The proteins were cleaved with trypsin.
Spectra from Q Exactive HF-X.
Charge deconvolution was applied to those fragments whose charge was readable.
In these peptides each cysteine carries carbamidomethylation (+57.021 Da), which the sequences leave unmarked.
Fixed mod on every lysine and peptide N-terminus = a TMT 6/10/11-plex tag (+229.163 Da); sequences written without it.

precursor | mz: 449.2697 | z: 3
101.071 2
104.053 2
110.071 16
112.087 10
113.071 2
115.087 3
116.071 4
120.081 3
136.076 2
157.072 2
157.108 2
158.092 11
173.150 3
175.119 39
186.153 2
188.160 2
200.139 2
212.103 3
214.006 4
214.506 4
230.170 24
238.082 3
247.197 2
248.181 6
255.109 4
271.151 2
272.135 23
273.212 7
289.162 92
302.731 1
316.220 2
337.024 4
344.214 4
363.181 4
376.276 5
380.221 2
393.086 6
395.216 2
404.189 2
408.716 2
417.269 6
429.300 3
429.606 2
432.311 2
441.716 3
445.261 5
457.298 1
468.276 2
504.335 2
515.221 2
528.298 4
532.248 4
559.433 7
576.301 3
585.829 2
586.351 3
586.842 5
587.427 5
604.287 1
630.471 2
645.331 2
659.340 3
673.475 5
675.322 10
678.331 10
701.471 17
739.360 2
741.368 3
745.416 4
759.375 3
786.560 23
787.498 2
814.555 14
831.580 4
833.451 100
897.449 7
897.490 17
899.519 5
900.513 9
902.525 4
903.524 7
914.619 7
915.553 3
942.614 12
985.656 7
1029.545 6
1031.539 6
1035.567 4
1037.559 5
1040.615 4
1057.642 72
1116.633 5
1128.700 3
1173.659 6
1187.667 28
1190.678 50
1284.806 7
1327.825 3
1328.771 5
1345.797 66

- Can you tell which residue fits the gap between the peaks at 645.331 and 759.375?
  Gap: 114.044 | Match: asparagine (N) | Residue mass: 114.043

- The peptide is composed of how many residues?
  Residues: 7.

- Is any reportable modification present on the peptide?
  None.

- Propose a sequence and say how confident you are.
    KNIQDNR (high)

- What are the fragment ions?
  y2 (289.162), b5 (1057.642), prec (1345.797), y1 (175.119), cleaved tag (230.170), a3 (786.560), y2-NH3 (272.135), b2 (701.471), b3 (814.555), b4 (942.614), y1-NH3 (158.092), R-NH3 immonium (112.087), a1 (559.433), a4 (914.619), a2 (673.475), b1 (587.427), b5-NH3 (1040.615), y4 (532.248), y6 (759.375), y6-H2O (741.368), b6 2+ (586.351), Q immonium (101.071), y2-H2O (271.151), y3 (404.189), y1-H2O (157.108), y5 (645.331), y4-NH3 (515.221)